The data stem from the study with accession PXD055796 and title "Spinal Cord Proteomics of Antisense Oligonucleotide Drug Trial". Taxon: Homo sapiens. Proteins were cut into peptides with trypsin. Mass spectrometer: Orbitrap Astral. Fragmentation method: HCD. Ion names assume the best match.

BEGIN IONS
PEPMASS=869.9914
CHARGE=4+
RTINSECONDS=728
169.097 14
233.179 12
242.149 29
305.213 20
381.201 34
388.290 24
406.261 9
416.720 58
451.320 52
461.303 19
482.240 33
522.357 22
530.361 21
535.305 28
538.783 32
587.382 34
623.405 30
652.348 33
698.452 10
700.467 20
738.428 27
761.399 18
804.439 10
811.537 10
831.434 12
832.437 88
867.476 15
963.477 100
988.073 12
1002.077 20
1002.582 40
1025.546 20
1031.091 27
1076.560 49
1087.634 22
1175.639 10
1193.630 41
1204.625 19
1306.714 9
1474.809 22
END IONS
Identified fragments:
ion	m/z
y(1) +K[+304.2071]	451.320
y(2) +A	522.357
y(3) +T	623.405
y(4) +D	738.428
y(5) +E	867.476
y(7) +GT	1025.546
y(9) +PA	1193.630
y(10) +L	1306.714
y(12) +PA	1474.809
y(14)++ +PK[+304.2071]	1002.582
y(15)++ +G	1031.091
y(16)++ +L	1087.634
b(1) +[+304.2071]-T	406.261
b(2) +E	535.305
b(4) +PE	761.399
b(5) +A	832.437
b(6) +M	963.477
b(7) +L	1076.560
b(8) +Q	1204.625
b(13)++	1002.077
a(5)	804.439
int(PA)	169.097
int(LQ)	242.149
int(PK[+304.2071])	530.361
int(GPK[+304.2071])	587.382
int(PK[+304.2071]PA)	698.452
int(LGPK[+304.2071])	700.467
int(PK[+304.2071]PAL)	811.537
whole tag	305.213
Ranked matches:
  [+304.2071]-TEPEAMLQVLGPK[+304.2071]PALPAGTEDTAK[+304.2071], 99%
Calculated mass: 3475.9418 Da; Error: -1.5 ppm; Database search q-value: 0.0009; Source protein: Gelsolin (GSN, P06396); Position in protein: 265-289